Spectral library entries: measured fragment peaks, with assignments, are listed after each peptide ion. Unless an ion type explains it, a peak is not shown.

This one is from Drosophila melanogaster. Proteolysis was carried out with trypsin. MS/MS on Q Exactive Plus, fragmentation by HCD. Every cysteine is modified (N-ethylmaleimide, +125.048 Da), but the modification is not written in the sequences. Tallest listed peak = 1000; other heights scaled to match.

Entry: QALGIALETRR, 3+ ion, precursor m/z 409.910
86.097 (629) immonium L/I | 101.071 (54) a1+ | 112.087 (42) immonium R-NH3 | 143.118 (85) int LG-CO
157.134 (70) int AL-CO | 158.093 (12) y1-NH3+ | 171.113 (45) int LG | 172.108 (68) a2+
175.119 (120) y1+ | 182.093 (98) b2-H2O+ | 183.077 (46) b2-NH3+ | 185.128 (21) int AL
200.103 (33) b2+ | 216.638 (102) y3++ | 242.150 (35) int ALG | 281.159 (12) y4++
296.160 (65) b3-NH3+ | 313.187 (15) b3+ | 337.701 (54) y5++ | 343.546 (20) y9+++
352.197 (14) b4-H2O+ | 353.182 (50) b4-NH3+ | 355.233 (11) int ALGI | 373.219 (348) y6++
403.907 (1000) precursor-H2O+++ | 415.241 (21) y3-NH3+ | 429.762 (171) y7++ | 432.266 (26) y3+
458.272 (918) y8++ | 465.282 (30) b5-H2O+ | 514.814 (448) y9++ | 518.299 (14) b10-H2O++
536.320 (37) b6-H2O+ | 544.284 (47) y4-NH3+ | 550.333 (119) y10++ | 561.311 (18) y4+
657.367 (29) y5-NH3+ | 674.392 (12) y5+ | 728.406 (34) y6-NH3+ | 745.431 (13) y6+
778.445 (18) b8-H2O+
Probability correct: 99%